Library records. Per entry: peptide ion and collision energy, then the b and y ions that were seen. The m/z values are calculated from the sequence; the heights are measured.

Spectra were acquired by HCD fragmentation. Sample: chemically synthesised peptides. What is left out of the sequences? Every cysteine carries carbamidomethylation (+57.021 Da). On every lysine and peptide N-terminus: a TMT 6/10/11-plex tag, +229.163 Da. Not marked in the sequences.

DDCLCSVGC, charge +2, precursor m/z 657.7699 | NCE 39
179.048;1.000 <y1+>
236.070;0.960 <y2+>
335.138;0.060 <y3+>
345.197;0.080 <b1+>
460.224;0.390 <b2+>
620.255;0.950 <b3+>
733.339;0.460 <b4+>
893.369;0.420 <b5+>
980.401;0.350 <b6+>
1079.470;0.060 <b7+>
1136.491;0.030 <b8+>

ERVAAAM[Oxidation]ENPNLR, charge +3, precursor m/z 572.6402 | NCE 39
175.119;0.987 <y1+>
250.153;0.162 <y4++>
258.161;0.375 <b2++>
288.203;0.137 <y2+>
307.174;0.038 <y5++>
307.695;0.038 <b3++>
343.213;0.150 <b4++>
359.213;0.100 <b1+>
378.732;0.213 <b5++>
402.246;0.088 <y3+>
414.250;0.300 <b6++>
445.213;0.025 <y7++>
487.768;0.200 <b7++>
499.299;1.000 <y4+>
515.314;0.038 <b2+>
552.289;0.225 <b8++>
601.303;0.038 <y11++>
609.311;0.488 <b9++>
613.342;0.625 <y5+>
657.837;0.025 <b10++>
679.354;0.025 <y12++>
685.419;0.025 <b4+>
714.859;0.162 <b11++>
742.384;0.337 <y6+>
756.457;0.062 <b5+>
771.401;0.025 <b12++>
827.494;0.088 <b6+>
889.420;0.025 <y7+>
960.457;0.038 <y8+>

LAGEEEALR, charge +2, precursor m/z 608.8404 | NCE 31
175.119;1.000 <y1+>
288.203;0.080 <y2+>
343.254;0.700 <b1+>
359.240;0.700 <y3+>
414.291;0.310 <b2+>
471.313;0.090 <b3+>
488.283;0.470 <y4+>
600.355;0.620 <b4+>
617.325;0.400 <y5+>
729.398;0.590 <b5+>
746.368;0.070 <y6+>
803.389;0.370 <y7+>
858.441;0.860 <b6+>
874.427;0.930 <y8+>
929.478;0.890 <b7+>
1042.562;0.490 <b8+>

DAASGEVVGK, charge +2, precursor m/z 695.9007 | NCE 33
345.197;0.740 <b1+>
376.276;0.340 <y1+>
416.234;0.480 <b2+>
433.297;1.000 <y2+>
487.271;0.670 <b3+>
532.366;0.690 <y3+>
574.303;0.390 <b4+>
631.325;0.130 <b5+>
631.434;0.530 <y4+>
760.367;0.830 <b6+>
817.498;0.380 <y6+>
859.436;0.710 <b7+>
904.530;0.610 <y7+>
958.504;0.650 <b8+>
975.567;0.400 <y8+>
1015.526;0.160 <b9+>
1046.604;0.480 <y9+>

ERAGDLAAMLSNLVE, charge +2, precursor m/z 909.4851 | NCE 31
148.060;0.020 <y1+>
247.129;0.080 <y2+>
359.213;0.050 <b1+>
474.256;0.020 <y4+>
507.283;0.050 <b8++>
572.803;0.120 <b9++>
629.345;0.190 <b10++>
672.861;0.220 <b11++>
729.882;1.000 <b12++>
730.382;0.500 <y14++>
758.399;0.120 <b5+>
786.424;0.990 <b13++>
835.958;0.520 <b14++>
871.484;0.020 <b6+>
942.521;0.030 <b7+>
1013.558;0.050 <b8+>
1144.598;0.070 <b9+>
1257.682;0.060 <b10+>
1344.714;0.040 <b11+>
1458.757;0.020 <b12+>

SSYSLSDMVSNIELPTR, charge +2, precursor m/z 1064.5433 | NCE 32
175.119;0.370 <y1+>
317.202;0.340 <b1+>
373.219;0.380 <y3+>
404.234;0.430 <b2+>
486.303;0.720 <y4+>
567.298;0.350 <b3+>
615.346;0.120 <y5+>
654.330;0.510 <b4+>
728.430;0.080 <y6+>
767.414;0.260 <b5+>
842.473;0.090 <y7+>
854.446;0.140 <b6+>
929.505;0.300 <y8+>
969.473;1.000 <b7+>
1028.573;0.160 <y9+>
1159.614;0.960 <y10+>
1199.582;0.310 <b9+>
1274.641;0.180 <y11+>
1286.614;0.100 <b10+>
1361.673;0.450 <y12+>
1400.656;0.250 <b11+>
1474.757;0.250 <y13+>
1513.741;0.110 <b12+>
1561.789;0.370 <y14+>
1642.783;0.210 <b13+>
1724.852;0.200 <y15+>
1755.867;0.080 <b14+>
1811.884;0.180 <y16+>
1953.968;0.090 <b16+>

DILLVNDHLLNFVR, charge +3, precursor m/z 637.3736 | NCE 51
175.119;0.360 <y1+>
274.187;0.040 <y2+>
345.197;1.000 <b1+>
421.256;0.040 <y3+>
458.281;0.930 <b2+>
535.299;0.080 <y4+>
571.365;0.910 <b3+>
575.327;0.010 <b8++>
648.383;0.160 <y5+>
684.449;0.370 <b4+>
761.467;0.110 <y6+>
783.518;0.070 <b5+>
897.561;0.010 <b6+>
898.526;0.050 <y7+>
1012.588;0.060 <b7+>

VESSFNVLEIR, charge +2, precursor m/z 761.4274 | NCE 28
175.119;0.270 <y1+>
288.203;1.000 <y2+>
329.239;0.320 <b1+>
458.281;0.330 <b2+>
530.330;0.090 <y4+>
545.313;0.110 <b3+>
632.345;0.120 <b4+>
779.414;0.080 <b5+>
893.457;0.240 <b6+>
992.525;0.290 <b7+>
1064.573;0.280 <y9+>
1105.609;0.140 <b8+>
1193.616;0.350 <y10+>
1234.652;0.690 <b9+>
1347.736;0.190 <b10+>

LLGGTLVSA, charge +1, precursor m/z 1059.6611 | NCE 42
177.087;0.020 <y2+>
343.254;1.000 <b1+>
456.338;0.320 <b2+>
513.360;0.230 <b3+>
570.381;0.360 <b4+>
671.429;0.370 <b5+>
784.513;0.080 <b6+>
883.581;0.020 <b7+>

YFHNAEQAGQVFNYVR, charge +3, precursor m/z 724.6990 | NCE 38
175.119;0.140 <y1+>
274.187;0.040 <y2+>
339.184;0.510 <b3++>
393.234;0.170 <b1+>
396.206;1.000 <b4++>
431.724;0.420 <b5++>
437.251;0.040 <y3+>
496.245;0.260 <b6++>
540.302;0.380 <b2+>
551.294;0.070 <y4+>
560.275;0.120 <b7++>
595.793;0.030 <b8++>
624.304;0.030 <b9++>
677.361;0.160 <b3+>
688.333;0.020 <b10++>
698.362;0.110 <y5+>
791.404;0.050 <b4+>
797.430;0.080 <y6+>
862.441;0.030 <b5+>
925.489;0.040 <y7+>
982.510;0.140 <y8+>
991.484;0.030 <b6+>
1053.548;0.110 <y9+>
1181.606;0.050 <y10+>
1310.649;0.020 <y11+>

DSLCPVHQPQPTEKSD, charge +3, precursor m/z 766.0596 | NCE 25
519.766;0.300 <b7++>
565.798;0.200 <y8++>
583.795;1.000 <b8++>
696.351;0.200 <b10++>
698.357;0.100 <y10++>
705.344;0.100 <b4+>
901.465;0.200 <b6+>
905.478;0.300 <y6+>
1038.524;0.100 <b7+>
1130.589;0.800 <y8+>
1166.583;0.100 <b8+>